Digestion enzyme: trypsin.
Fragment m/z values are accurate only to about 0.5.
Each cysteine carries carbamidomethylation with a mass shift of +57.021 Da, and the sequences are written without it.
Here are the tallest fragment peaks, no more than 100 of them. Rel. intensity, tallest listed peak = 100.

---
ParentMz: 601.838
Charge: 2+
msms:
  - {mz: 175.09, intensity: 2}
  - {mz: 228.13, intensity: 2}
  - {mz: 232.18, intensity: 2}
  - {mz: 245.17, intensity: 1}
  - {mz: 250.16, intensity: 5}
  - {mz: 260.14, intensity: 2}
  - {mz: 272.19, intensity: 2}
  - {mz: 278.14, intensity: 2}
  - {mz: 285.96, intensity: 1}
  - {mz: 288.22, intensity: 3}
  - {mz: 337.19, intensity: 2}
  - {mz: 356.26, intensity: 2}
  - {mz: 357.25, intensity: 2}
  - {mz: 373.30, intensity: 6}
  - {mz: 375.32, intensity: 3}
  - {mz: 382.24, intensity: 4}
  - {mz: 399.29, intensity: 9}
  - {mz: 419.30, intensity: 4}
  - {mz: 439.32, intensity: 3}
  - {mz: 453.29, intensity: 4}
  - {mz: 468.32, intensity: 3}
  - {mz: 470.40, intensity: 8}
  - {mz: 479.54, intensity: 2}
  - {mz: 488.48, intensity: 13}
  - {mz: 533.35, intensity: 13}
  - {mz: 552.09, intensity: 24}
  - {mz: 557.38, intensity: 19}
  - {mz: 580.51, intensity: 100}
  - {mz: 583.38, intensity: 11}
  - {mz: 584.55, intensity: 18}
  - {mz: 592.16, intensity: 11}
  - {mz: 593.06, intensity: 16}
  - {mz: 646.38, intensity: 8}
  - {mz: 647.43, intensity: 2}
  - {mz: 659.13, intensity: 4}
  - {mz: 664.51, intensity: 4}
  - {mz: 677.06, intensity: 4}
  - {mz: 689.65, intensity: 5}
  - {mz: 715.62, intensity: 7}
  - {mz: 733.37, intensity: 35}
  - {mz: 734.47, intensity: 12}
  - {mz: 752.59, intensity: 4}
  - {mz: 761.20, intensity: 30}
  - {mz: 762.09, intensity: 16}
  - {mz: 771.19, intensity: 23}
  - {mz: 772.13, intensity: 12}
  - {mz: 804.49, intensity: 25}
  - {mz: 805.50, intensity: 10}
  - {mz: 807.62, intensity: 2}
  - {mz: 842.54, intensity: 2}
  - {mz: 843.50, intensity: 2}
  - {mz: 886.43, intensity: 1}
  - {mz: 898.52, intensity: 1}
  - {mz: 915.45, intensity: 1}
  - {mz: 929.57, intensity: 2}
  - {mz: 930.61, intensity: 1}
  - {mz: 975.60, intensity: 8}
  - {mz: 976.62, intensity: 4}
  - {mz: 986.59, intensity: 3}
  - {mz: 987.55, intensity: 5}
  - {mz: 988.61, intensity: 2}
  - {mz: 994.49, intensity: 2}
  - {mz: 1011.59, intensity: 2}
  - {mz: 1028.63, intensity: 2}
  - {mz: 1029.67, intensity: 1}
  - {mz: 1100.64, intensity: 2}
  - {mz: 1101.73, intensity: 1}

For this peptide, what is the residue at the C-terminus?
Arginine [R].

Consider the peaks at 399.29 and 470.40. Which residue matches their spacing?
The gap is 71.11, which matches alanine (A), residue mass 71.04.

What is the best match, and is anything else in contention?
- LNK[Carbamyl]ASINMLR (high)

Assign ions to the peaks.
175.09: y(1) | 288.22: y(2) | 382.24: b(3)-NH3 | 399.29: b(3) | 419.30: y(3) | 453.29: b(4)-NH3 | 470.40: b(4) | 488.48: y(8)++ | 533.35: y(4) | 557.38: b(5) | 593.06: precursor-H2O++ | 646.38: y(5) | 647.43: y(5) isotope | 733.37: y(6) | 734.47: y(6) isotope | 804.49: y(7) | 805.50: y(7) isotope | 975.60: y(8) | 976.62: y(8) isotope | 1028.63: b(9) | 1029.67: b(9) isotope